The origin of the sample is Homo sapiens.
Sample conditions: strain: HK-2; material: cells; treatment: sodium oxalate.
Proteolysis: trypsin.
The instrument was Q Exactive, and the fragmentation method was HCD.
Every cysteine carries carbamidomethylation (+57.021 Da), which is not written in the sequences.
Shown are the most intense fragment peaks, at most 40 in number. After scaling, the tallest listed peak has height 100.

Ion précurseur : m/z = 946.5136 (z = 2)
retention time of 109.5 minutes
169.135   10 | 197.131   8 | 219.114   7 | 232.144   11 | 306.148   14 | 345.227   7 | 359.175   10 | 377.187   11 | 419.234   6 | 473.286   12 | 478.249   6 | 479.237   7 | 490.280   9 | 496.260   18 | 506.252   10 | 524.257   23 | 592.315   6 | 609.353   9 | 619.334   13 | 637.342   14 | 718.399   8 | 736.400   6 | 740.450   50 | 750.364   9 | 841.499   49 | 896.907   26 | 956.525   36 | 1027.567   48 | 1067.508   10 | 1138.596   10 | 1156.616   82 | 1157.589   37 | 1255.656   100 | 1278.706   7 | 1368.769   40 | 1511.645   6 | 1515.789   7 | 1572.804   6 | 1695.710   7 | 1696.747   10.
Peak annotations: 232.144 -> y2, 345.227 -> y3, 473.286 -> y4, 740.450 -> y7, 841.499 -> y8, 956.525 -> y9, 1027.567 -> y10, 1156.616 -> y11, 1255.656 -> y12, 1368.769 -> y13, 219.114 -> b2, 377.187 -> b4, 524.257 -> b5, 637.342 -> b6, 736.400 -> b7, 1138.596 -> y11-H2O, 359.175 -> b4-H2O, 506.252 -> b5-H2O, 619.334 -> b6-H2O, 718.399 -> b7-H2O, 496.260 -> a5, 306.148 -> internal-FTG, 419.234 -> internal-TGFI
Candidate sequences:
1. AFTGFIVEADTPGIQIGR (99%)
PTMs: none
Elemental formula: C86H134N22O26
Share of listed intensity explained: 76%
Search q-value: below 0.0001
Protein: Medium-chain specific acyl-CoA dehydrogenase, mitochondrial (ACADM, P11310)
Protein positions: 218-235
Species: Homo sapiens
Neutral mass: 1891.013 Da